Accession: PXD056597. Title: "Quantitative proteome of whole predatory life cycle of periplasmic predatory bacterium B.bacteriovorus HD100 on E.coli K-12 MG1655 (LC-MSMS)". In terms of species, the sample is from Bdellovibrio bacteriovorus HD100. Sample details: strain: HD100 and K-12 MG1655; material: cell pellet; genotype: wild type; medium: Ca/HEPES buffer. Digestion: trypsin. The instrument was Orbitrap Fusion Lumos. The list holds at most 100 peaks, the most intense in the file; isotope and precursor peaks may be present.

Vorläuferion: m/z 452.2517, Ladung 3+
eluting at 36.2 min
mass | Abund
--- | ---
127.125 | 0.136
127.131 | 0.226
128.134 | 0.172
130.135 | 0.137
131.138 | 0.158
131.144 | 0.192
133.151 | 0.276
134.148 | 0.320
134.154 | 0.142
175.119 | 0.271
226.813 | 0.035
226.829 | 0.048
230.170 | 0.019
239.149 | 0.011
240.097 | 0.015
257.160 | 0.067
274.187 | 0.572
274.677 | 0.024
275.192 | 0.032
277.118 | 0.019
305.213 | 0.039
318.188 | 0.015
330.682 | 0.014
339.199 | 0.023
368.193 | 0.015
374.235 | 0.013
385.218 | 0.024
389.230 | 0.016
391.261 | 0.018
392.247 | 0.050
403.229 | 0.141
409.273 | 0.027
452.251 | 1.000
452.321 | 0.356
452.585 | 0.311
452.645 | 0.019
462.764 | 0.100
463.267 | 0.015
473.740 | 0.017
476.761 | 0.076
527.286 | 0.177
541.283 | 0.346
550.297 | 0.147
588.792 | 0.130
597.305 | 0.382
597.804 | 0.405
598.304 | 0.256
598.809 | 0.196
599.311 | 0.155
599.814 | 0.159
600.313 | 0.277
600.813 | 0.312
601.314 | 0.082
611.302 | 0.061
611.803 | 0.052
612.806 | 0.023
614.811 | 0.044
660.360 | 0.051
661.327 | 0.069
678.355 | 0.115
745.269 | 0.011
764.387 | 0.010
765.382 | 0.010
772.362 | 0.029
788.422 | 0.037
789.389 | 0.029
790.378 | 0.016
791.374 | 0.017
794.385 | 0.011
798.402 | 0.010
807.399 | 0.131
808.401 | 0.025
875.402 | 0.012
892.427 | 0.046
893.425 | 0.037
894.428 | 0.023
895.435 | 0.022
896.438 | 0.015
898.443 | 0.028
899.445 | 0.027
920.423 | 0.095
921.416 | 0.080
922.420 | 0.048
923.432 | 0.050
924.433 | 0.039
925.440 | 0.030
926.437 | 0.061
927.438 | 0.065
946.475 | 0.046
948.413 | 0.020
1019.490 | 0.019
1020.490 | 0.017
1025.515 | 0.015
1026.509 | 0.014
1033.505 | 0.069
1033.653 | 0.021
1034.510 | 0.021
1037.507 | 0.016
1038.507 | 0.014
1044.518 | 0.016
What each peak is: 175.119 (y1); 274.187 (y2); 403.229 (y3); 550.297 (y4); 678.355 (y5); 807.399 (y6); 392.247 (b1); 274.677 (b2^2+); 339.199 (b3^2+); 476.761 (b5^2+); 541.283 (b6^2+); 257.160 (y2-NH3); 385.218 (y3-H2O); 661.327 (y5-NH3); 789.389 (y6-H2O); 790.378 (y6-NH3); 946.475 (y7-NH3); 473.740 (y7-NH3^2+); 660.360 (b3-NH3); 330.682 (b3-NH3^2+); 788.422 (b4-NH3); 452.251 (precursor^3+); 277.118 (int. FE); 305.213 (cleaved tag); 127.125 (reporter); 127.131 (reporter); 128.134 (reporter); 130.135 (reporter); 131.138 (reporter); 131.144 (reporter); 133.151 (reporter); 134.148 (reporter); 134.154 (reporter); 275.192 (y2 iso1); 452.585 (precursor^3+ iso1); 808.401 (y6 iso1)
Peptide candidates:
#1 (tmtpro)-SREQFEVR (99%)
PTMs: a TMTpro tag on the N-terminus
Theoretical neutral mass: 1353.7326 Da
Error: +0.5 ppm
Explained intensity: 55%
Protein: Small ribosomal subunit protein uS10 (rpsJ, Q6MJ14)
Position in protein: 61-68